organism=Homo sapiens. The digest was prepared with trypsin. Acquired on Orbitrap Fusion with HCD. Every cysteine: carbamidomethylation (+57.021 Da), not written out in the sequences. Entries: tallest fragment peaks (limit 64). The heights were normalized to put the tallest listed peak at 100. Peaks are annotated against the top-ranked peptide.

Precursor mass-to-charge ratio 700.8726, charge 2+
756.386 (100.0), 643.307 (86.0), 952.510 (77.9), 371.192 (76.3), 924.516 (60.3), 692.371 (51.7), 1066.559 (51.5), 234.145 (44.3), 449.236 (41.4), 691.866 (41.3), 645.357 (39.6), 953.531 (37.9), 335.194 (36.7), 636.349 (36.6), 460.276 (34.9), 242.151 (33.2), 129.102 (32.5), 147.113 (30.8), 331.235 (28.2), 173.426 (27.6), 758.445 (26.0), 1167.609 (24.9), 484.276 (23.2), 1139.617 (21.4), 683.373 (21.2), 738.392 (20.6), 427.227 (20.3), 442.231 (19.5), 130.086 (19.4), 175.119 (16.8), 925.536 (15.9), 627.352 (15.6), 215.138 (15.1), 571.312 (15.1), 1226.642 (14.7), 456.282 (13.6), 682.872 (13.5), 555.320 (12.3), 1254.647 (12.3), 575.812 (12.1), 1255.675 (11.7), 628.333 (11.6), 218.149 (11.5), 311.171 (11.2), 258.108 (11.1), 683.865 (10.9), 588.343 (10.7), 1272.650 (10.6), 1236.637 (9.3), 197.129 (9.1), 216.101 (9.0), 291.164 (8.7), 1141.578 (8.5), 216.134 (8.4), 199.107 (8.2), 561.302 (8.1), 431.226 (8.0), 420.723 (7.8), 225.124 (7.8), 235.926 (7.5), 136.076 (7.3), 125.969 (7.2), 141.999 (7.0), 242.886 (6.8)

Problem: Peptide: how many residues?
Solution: The peptide is 12 residues long.

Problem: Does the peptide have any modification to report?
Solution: None to report.

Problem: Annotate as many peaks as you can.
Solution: y1 = 147.113 | y2 = 234.145 | y3 = 335.194 | y4 = 449.236 | y6 = 645.357 | y7 = 758.445 | y11++ = 636.349 | b5 = 643.307 | b6 = 756.386 | b7++ = 427.227 | b8 = 952.510 | b9 = 1066.559 | b10 = 1167.609 | b11 = 1254.647 | y1-H2O = 129.102 | y1-NH3 = 130.086 | y2-H2O = 216.134 | y4-H2O = 431.226 | y6-H2O = 627.352 | y6-NH3 = 628.333 | y10-NH3 = 1141.578 | b2-H2O = 225.124 | b6-H2O = 738.392 | b11-H2O = 1236.637 | a2 = 215.138 | a8 = 924.516 | a11 = 1226.642 | p-H2O++ = 691.866 | p-NH3++ = 692.371 | internal PV = 197.129 | internal PVN = 311.171

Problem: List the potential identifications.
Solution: EIREDLPVNTSK (prob. 99%)

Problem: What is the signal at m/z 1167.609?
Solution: m/z 1167.609 represents b10, namely the first 10 residues (EIREDLPVNT), charge 1+.

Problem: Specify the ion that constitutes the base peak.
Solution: The peak at m/z 756.386 is assigned to b6, which represents the first 6 residues (EIREDL), charge 1+.

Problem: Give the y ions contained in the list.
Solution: y1, y2, y3, y4, y6, y7 and y11.

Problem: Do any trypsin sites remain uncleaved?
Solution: The peptide has 1, after R3.